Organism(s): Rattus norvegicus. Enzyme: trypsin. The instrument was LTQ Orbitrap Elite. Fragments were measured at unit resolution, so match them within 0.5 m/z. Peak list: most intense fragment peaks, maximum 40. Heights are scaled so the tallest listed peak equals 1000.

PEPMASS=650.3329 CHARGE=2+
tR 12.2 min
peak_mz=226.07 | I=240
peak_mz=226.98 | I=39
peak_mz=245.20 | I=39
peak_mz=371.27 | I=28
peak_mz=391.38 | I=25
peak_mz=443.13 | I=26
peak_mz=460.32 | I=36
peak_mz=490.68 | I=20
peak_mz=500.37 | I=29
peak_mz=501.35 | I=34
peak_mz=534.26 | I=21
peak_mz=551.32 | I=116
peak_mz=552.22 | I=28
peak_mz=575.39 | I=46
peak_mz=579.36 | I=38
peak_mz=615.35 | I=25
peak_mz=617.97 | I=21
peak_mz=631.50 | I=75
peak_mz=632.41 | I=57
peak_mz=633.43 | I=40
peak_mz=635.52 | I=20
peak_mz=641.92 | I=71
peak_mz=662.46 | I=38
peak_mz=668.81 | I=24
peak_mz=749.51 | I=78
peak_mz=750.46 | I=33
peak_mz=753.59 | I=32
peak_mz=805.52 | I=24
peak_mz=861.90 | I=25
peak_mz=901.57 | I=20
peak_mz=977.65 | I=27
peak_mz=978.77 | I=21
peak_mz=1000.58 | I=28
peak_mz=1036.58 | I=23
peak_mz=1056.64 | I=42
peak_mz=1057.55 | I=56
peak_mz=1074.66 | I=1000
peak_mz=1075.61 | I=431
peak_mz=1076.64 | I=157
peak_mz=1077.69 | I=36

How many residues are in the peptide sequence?
It has 12 residues.

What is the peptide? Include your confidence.
* PQPIDSSSPFPK (confidence 99%)

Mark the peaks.
b2+ at 226.07, y3+ at 391.38, b5-NH3+ at 534.26, b5+ at 551.32, b5+ M+1 at 552.22, y5+ at 575.39, y6+ at 662.46, y7+ at 749.51, y7+ M+1 at 750.46, y9+ at 977.65, y9+ M+1 at 978.77, y10-NH3+ at 1057.55, y10+ at 1074.66, y10+ M+1 at 1075.61

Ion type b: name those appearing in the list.
b2 and b5.

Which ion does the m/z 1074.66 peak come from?
Peak at m/z 1074.66, assigned y10+: the last 10 residues (PIDSSSPFPK), charge 1+.

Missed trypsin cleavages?
None.